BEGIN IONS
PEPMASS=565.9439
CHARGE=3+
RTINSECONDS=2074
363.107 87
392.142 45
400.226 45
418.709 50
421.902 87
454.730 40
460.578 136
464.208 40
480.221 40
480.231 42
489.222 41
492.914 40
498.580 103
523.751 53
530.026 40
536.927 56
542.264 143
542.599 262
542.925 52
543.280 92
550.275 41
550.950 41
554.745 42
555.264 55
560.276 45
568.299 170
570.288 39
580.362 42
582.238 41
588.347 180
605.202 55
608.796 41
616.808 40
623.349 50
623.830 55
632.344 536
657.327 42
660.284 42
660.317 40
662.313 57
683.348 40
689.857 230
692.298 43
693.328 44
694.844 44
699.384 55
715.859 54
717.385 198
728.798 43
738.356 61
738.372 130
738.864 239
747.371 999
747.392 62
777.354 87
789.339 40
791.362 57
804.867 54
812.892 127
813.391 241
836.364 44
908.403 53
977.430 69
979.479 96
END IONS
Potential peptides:
#1 AMDDKRFDEATQLR [99%]
Chemical formula: C70H114N22O25S
Theoretical neutral mass: 1694.8046 Da
Mass error: +3.1 ppm
Share of listed intensity explained: 61%
From protein: ATP-dependent 6-phosphofructokinase, liver type (PFKL, P17858)
Precursor neutral mass: 1694.810 Da
Peak identities: y12^2 = 747.371 | y10^2 = 632.344 | y13^3 13C = 542.599 | y13^2 13C = 813.391 | y12-17^2 = 738.864 | y11^2 = 689.857 | y6 = 717.385 | y5 = 588.347 | y9^2 = 568.299 | y13^3 = 542.264 | y12-18^2 = 738.372 | y13^2 = 812.892 | y12^3 = 498.580 | y8 = 979.479 | y6-18 = 699.384 | y10-17^2 = 623.830 | b9^2 = 554.745

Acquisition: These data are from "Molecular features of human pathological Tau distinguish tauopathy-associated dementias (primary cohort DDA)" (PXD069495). Species of origin: Homo sapiens. Sample details: material: cerebral cortex; clinical group: Alzheimer disease; extract: sarkosyl-insoluble fraction. The proteins were cleaved with trypsin. Instrument = timsTOF Pro.